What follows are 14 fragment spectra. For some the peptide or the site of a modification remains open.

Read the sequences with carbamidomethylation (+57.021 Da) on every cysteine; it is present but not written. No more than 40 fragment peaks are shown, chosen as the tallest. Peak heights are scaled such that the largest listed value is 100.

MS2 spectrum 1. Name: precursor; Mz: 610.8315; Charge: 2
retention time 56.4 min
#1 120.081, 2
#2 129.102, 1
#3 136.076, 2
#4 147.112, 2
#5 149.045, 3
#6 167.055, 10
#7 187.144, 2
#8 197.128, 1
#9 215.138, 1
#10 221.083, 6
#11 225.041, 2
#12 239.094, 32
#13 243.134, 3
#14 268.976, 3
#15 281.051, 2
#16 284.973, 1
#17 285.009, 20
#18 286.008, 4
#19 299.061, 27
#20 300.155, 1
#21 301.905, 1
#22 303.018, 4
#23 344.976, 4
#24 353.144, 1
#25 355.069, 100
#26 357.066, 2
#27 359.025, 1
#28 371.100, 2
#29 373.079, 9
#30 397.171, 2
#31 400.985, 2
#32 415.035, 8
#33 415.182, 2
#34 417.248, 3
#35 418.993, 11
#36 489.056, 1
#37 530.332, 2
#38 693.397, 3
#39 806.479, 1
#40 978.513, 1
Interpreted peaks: y1-18 at 129.102, immonium Y at 136.076, y1 at 147.112, a2 at 215.138, b2 at 243.134, b3 at 300.155, b4-18 at 397.171, b4 at 415.182, y4 at 417.248, y5 at 530.332, y6 at 693.397, y7 at 806.479, y9 at 978.513
Assignment: (+27.99)-TLGDIYLGNVK [35%]

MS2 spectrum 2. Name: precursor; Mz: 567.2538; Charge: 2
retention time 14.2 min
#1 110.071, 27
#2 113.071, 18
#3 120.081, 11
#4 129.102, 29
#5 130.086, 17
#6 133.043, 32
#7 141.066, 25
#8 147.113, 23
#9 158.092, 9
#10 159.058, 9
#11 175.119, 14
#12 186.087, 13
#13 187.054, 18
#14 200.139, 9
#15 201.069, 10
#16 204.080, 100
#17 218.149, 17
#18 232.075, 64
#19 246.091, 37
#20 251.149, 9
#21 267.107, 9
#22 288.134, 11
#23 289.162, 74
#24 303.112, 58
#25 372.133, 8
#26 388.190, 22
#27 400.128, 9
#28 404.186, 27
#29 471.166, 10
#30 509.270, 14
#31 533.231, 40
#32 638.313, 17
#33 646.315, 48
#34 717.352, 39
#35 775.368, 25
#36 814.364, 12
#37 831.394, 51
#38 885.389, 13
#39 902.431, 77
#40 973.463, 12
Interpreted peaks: a1 at 133.043, y1-17 at 158.092, y1 at 175.119, internal-AN at 186.087, a2 at 204.080, b2 at 232.075, y3 at 289.162, b3 at 303.112, b4-17 at 400.128, y4 at 404.186, b5-17 at 471.166, y5 at 533.231, y6 at 646.315, y7 at 717.352, y8-17 at 814.364, y8 at 831.394, y9 at 902.431, y10 at 973.463
Assignment: CAANALEN(+0.98)GGR [99%]
Mods: deamidation on N8 | Calculated mass: 1132.4931 Da | Precursor mass error: -0.1 ppm

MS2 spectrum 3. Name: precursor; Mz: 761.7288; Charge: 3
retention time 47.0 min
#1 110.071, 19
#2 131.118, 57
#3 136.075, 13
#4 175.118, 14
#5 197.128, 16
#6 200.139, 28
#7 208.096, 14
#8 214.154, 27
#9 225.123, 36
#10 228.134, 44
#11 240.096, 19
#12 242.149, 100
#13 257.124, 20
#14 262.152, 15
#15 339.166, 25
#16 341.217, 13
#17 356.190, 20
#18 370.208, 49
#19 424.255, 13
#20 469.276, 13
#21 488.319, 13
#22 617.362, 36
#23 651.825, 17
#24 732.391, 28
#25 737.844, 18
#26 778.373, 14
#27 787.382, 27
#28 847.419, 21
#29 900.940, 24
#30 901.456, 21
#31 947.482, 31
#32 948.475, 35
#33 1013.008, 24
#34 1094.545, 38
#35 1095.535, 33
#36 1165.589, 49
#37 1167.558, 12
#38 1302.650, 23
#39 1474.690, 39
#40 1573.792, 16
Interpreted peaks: immonium H at 110.071, y1 at 175.118, internal-IN-28 at 200.139, a2 at 214.154, b2-17 at 225.123, internal-IN at 228.134, b2 at 242.149, internal-QQ at 257.124, y2 at 262.152, internal-INI at 341.217, internal-QIN at 356.190, b3 at 370.208, internal-QINI at 469.276, y4 at 488.319, y5 at 617.362, y11^2 at 651.825, y6 at 732.391, y13^2 at 737.844, y14-18^2 at 778.373, y14^2 at 787.382, y16^2 at 900.940, y8 at 947.482, y17-18^2 at 948.475, y18-17^2 at 1013.008, y9 at 1094.545, y10 at 1165.589, y11 at 1302.650, y13 at 1474.690
Assignment: IQQINIVGN(+0.98)HAFTNDELISR [95%]
Mods: deamidation on N9 | Calculated mass: 2282.1655 Da | Precursor mass error: -0.4 ppm

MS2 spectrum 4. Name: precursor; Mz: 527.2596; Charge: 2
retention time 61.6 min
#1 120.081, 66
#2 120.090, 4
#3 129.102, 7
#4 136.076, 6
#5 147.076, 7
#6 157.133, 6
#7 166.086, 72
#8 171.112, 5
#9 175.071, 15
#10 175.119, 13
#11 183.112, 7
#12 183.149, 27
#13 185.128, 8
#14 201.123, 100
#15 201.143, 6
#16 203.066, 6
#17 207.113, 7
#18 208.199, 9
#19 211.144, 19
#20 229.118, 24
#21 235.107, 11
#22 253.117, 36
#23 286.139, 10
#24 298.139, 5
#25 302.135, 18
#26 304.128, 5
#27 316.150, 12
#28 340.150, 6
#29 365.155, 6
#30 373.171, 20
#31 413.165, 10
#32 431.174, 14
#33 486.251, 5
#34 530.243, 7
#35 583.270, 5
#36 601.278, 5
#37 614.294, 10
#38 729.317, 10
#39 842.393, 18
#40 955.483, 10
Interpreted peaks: immonium F at 120.081, internal-SS-28 at 147.076, internal-AL-28 at 157.133, y1 at 166.086, internal-VA at 171.112, internal-SS at 175.071, internal-AL at 185.128, a2 at 201.123, internal-SD at 203.066, b2 at 229.118, y2-18 at 235.107, y2 at 253.117, internal-DVA at 286.139, b3-18 at 298.139, internal-SDV at 302.135, b3 at 316.150, y3 at 340.150, internal-SDVA at 373.171, b4-18 at 413.165, b4 at 431.174, b5 at 530.243, b6-18 at 583.270, b6 at 601.278
Assignment: DLSDVALSSF [99%]
Mods: none | Calculated mass: 1052.5026 Da | Precursor mass error: +1.9 ppm

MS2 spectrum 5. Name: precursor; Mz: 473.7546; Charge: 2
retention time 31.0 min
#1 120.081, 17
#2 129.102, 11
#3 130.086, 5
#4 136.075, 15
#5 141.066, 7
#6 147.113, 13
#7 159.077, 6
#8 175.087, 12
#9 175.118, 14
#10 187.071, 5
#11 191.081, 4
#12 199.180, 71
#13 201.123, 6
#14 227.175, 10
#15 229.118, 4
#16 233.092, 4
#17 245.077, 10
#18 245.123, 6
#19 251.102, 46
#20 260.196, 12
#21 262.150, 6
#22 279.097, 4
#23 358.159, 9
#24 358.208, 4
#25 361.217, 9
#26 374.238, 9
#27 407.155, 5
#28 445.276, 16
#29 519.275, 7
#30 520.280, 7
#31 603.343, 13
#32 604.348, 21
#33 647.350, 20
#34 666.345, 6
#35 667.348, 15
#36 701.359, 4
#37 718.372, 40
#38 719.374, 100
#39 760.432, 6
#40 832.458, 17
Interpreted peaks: y1-18 at 129.102, y1-17 at 130.086, y1 at 147.113, a2 at 159.077, b2 at 187.071, y2 at 260.196, y4 at 374.238, y5 at 445.276, y6 at 647.350, y7 at 760.432
Assignment: ADIW(+15.99)AGGLK [90%]
Mods: oxidation on W4 | Calculated mass: 945.4920 Da | Precursor mass error: +2.8 ppm

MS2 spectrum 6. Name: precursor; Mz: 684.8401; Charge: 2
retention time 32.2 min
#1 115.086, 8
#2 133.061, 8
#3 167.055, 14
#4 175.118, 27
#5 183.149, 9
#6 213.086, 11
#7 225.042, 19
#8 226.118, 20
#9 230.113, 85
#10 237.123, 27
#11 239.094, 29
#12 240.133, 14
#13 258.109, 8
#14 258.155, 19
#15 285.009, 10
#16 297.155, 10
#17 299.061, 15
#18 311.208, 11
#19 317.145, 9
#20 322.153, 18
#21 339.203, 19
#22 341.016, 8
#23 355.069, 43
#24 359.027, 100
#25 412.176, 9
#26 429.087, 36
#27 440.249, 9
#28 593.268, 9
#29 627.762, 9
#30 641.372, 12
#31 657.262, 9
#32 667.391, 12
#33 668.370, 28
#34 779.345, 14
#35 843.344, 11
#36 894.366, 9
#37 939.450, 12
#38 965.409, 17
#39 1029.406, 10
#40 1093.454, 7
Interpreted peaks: y1 at 133.061, y2-17 at 213.086, y2 at 230.113, y3 at 317.145, b10 at 939.450
Assignment: STLGHLDSGALSPN [65%]

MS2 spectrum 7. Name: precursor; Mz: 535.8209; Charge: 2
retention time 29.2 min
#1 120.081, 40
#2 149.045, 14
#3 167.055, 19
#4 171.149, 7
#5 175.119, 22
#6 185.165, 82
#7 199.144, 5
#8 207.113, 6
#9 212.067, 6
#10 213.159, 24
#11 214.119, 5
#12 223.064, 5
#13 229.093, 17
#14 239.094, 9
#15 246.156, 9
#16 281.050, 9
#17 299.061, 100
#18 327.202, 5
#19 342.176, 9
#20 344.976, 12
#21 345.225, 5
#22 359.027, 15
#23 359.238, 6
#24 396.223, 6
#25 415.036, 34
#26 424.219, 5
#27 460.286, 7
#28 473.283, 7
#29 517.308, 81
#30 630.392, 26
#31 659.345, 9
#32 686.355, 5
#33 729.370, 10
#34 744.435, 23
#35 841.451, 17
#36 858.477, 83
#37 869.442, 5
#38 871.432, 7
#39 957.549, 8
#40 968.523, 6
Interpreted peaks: y1 at 175.119, a2 at 185.165, b2 at 213.159, internal-VN at 214.119, internal-NN at 229.093, y2 at 246.156, b3 at 327.202, internal-NNL at 342.176, y3 at 359.238, b4-17 at 424.219, y4 at 460.286, y5 at 517.308, y6 at 630.392, y7 at 744.435, y8-17 at 841.451, y8 at 858.477, y9 at 957.549
Assignment: LVNNLGTIAR [99%]
Mods: none | Calculated mass: 1069.6244 Da | Precursor mass error: +2.7 ppm

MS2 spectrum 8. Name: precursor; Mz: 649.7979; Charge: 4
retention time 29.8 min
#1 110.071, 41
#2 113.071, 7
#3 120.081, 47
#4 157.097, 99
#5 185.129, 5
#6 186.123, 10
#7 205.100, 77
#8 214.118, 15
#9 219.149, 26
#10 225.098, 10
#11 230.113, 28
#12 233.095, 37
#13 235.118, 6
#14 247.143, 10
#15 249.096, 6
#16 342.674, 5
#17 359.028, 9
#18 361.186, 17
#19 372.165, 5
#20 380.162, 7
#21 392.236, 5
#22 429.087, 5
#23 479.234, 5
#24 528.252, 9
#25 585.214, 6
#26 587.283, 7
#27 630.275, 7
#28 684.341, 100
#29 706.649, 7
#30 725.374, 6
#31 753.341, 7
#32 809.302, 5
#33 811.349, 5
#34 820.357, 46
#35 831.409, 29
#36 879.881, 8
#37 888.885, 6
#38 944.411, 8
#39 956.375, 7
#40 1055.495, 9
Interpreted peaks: immonium H at 110.071, immonium F at 120.081, internal-VN-28 at 186.123, a2 at 205.100, internal-VN at 214.118, internal-FV-28 at 219.149, internal-SH at 225.098, b2 at 233.095, internal-HP at 235.118, internal-FV at 247.143, y6^2 at 342.674, internal-FVN at 361.186, internal-SHF at 372.165, b3 at 380.162, b4 at 479.234, y9^2 at 528.252, internal-PGEEGD at 585.214, y5 at 587.283, y6 at 684.341, y19^3 at 706.649, y15-18^2 at 811.349, y15^2 at 820.357, y7 at 831.409, y16-18^2 at 879.881, y16^2 at 888.885, y9 at 1055.495
Assignment: TMFVNVQHPGEEGDSHFPNNSPR [90%]
Mods: none | Calculated mass: 2595.1561 Da | Precursor mass error: +2.5 ppm

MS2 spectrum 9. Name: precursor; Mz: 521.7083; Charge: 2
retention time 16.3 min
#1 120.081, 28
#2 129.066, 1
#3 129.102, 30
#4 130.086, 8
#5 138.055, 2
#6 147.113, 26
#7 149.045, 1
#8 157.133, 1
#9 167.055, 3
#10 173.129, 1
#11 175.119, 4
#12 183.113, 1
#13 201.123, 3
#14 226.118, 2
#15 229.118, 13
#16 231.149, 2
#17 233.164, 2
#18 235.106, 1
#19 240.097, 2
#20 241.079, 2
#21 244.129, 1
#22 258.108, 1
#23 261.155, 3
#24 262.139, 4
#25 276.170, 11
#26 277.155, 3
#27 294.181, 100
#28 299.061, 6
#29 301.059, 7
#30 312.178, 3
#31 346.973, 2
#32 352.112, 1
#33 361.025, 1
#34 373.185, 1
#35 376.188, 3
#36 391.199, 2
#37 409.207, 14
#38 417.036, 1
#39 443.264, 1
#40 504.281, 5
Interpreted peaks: none
Assignment: none found

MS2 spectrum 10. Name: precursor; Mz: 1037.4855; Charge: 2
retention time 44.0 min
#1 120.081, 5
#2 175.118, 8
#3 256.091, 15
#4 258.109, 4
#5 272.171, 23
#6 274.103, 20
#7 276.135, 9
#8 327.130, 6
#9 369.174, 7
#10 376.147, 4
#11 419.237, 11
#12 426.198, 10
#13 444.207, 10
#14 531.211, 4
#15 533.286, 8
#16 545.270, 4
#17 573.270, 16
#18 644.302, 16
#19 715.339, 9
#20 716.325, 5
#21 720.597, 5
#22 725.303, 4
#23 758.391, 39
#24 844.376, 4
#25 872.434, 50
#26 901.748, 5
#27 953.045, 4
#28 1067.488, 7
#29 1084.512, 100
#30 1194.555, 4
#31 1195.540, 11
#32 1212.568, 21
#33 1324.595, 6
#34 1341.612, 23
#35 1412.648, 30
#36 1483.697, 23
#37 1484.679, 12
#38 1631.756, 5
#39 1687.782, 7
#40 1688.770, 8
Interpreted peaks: immonium F at 120.081, y1 at 175.118, b3-18 at 256.091, internal-EQ at 258.109, y2 at 272.171, b3 at 274.103, internal-GFA at 276.135, internal-PDN at 327.130, b4-18 at 369.174, y3 at 419.237, b5-18 at 426.198, b5 at 444.207, y4 at 533.286, b6-18 at 573.270, b7-18 at 644.302, b8-18 at 715.339, b8-17 at 716.325, y6 at 758.391, b9-18 at 844.376, y7 at 872.434, y9-17 at 1067.488, y9 at 1084.512, y10-18 at 1194.555, y10-17 at 1195.540, y10 at 1212.568, y11-17 at 1324.595, y11 at 1341.612, y12 at 1412.648, y13 at 1483.697, y15 at 1687.782
Assignment: N(+0.98)GTLGFAAEQPDNPQNFPR [90%]
Mods: deamidation on N1 | Calculated mass: 2072.9552 Da | Precursor mass error: +0.6 ppm

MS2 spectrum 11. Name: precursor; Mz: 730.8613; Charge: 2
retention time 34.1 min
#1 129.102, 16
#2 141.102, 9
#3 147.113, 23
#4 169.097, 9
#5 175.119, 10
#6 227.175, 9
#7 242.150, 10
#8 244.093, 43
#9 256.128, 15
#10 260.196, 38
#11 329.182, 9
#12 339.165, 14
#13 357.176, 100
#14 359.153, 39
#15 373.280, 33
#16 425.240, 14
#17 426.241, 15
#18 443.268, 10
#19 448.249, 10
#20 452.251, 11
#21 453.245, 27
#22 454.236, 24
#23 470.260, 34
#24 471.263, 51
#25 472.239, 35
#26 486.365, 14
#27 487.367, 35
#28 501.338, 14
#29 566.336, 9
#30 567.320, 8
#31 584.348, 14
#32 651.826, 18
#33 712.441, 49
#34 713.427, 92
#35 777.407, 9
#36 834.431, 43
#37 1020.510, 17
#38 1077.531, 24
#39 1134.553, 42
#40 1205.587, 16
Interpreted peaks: y1 at 175.119, b3 at 256.128, y4 at 448.249, y13^2 at 651.826, y7 at 777.407, y8 at 834.431, y9 at 1020.510, y10 at 1077.531, y11 at 1134.553, y12 at 1205.587
Assignment: TGPAGGWGSLEATTR [99%]
Mods: none | Calculated mass: 1459.7056 Da | Precursor mass error: +1.7 ppm

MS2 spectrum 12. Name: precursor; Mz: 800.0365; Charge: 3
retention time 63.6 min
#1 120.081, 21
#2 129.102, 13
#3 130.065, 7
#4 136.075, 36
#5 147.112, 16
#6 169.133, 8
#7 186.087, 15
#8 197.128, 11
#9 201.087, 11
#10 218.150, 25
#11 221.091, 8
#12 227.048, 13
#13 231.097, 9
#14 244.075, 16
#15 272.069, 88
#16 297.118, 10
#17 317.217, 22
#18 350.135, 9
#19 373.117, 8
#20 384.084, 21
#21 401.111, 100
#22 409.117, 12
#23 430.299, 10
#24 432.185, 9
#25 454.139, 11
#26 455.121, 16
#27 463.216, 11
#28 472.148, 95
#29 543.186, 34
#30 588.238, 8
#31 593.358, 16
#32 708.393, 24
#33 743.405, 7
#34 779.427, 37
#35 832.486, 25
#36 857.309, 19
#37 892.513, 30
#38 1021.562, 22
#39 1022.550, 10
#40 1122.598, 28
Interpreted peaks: y1-18 at 129.102, immonium Y at 136.075, y1 at 147.112, internal-QG at 186.087, internal-EA at 201.087, y2 at 218.150, internal-GY at 221.091, internal-TE at 231.097, a2 at 244.075, b2 at 272.069, y3 at 317.217, internal-ADY at 350.135, a3 at 373.117, b3-17 at 384.084, b3 at 401.111, y4 at 430.299, b4-18 at 454.139, b4-17 at 455.121, internal-LADY at 463.216, b4 at 472.148, b5 at 543.186, y5 at 593.358, y6 at 708.393, y7 at 779.427, b8 at 857.309, y8 at 892.513, y9 at 1021.562, y10 at 1122.598
Assignment: CQ(-17.03)EAAEQGYANATELADYLVAK [75%]

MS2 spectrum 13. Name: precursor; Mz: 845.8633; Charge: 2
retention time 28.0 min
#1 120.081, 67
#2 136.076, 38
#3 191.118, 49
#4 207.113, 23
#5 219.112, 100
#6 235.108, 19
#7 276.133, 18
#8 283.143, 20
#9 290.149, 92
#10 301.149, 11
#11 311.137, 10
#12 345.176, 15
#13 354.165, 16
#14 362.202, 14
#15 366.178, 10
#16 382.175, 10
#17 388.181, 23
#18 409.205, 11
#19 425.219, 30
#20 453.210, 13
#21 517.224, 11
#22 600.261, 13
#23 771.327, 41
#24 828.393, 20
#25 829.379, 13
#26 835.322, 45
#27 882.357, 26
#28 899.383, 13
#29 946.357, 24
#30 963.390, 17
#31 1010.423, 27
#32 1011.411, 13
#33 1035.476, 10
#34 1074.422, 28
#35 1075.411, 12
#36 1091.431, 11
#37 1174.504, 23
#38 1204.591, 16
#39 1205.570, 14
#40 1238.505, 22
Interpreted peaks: immonium F at 120.081, immonium Y at 136.076, a2 at 191.118, internal-AY-28 at 207.113, b2 at 219.112, internal-AY at 235.108, internal-FQ at 276.133, internal-YF-28 at 283.143, b3 at 290.149, y3 at 301.149, internal-YF at 311.137, internal-AYF at 382.175, y4 at 388.181, a4 at 425.219, b4 at 453.210, y5 at 517.224, y6-64 at 600.261, y8-64 at 771.327, y8 at 835.322, y9-64 at 899.383, y9-17 at 946.357, y9 at 963.390, b9-17 at 1010.423, y10-17 at 1074.422, y10 at 1091.431, b10 at 1174.504, y11 at 1238.505
Assignment: FAAYFQQGNM(+15.99)ESN(-17.03)GK [70%]

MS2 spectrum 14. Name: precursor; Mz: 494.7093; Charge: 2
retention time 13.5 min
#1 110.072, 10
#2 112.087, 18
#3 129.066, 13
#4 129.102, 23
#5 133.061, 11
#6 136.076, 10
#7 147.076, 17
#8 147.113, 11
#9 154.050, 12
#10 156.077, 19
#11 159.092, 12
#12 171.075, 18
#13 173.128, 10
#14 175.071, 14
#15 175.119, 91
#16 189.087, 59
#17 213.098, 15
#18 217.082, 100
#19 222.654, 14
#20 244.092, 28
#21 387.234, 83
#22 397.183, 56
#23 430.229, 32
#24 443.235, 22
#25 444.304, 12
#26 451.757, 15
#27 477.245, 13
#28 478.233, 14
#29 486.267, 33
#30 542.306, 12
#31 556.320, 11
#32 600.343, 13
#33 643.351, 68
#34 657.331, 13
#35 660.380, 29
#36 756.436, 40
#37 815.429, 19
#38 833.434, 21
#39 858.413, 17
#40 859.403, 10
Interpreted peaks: immonium H at 110.072, a2 at 147.076, y1 at 156.077, immonium W at 159.092, b2 at 175.071, y2 at 213.098, b3-18 at 244.092, y4 at 397.183
Assignment: SSSGSWPSGH [75%]

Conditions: The peptides come from proteins digested with trypsin. The peptide ions were fragmented by HCD; the mass spectrometer was Q Exactive.